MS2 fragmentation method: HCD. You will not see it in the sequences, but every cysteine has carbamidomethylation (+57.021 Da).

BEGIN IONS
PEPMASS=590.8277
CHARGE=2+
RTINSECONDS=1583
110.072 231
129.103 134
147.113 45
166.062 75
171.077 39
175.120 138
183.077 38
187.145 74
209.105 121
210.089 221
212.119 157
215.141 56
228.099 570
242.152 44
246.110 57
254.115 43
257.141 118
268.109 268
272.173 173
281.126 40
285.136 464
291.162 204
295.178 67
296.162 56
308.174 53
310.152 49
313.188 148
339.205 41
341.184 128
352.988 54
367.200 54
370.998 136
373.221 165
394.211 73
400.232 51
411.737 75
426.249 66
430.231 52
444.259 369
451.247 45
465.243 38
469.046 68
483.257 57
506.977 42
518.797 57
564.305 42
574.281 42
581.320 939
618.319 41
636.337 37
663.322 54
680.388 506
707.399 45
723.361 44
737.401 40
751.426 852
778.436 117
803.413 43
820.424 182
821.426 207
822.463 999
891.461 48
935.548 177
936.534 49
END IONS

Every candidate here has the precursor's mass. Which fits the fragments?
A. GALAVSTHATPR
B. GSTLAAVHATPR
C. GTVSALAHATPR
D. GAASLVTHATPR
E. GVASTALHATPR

B; GSTLAAVHATPR.

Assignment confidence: 99%
What each peak is:
| m/z | ion |
|---|---|
| 175.12 | y1 |
| 272.17 | y2 |
| 373.22 | y3 |
| 444.26 | y4 |
| 581.32 | y5 |
| 680.39 | y6 |
| 751.43 | y7 |
| 822.46 | y8 |
| 411.74 | y8++ |
| 935.55 | y9 |
| 518.80 | y10++ |
| 246.11 | b3 |
| 430.23 | b5 |
| 737.40 | b8 |
| 426.25 | y4-H2O |
| 228.10 | b3-H2O |
| 341.18 | b4-H2O |
| 483.26 | b6-H2O |
| 187.15 | internal TL-CO |
| 209.11 | internal HA |
| 215.14 | internal TL |
| 242.15 | internal AAV |
| 308.17 | internal AVH |
| 310.15 | internal HAT |
| 110.07 | H immonium |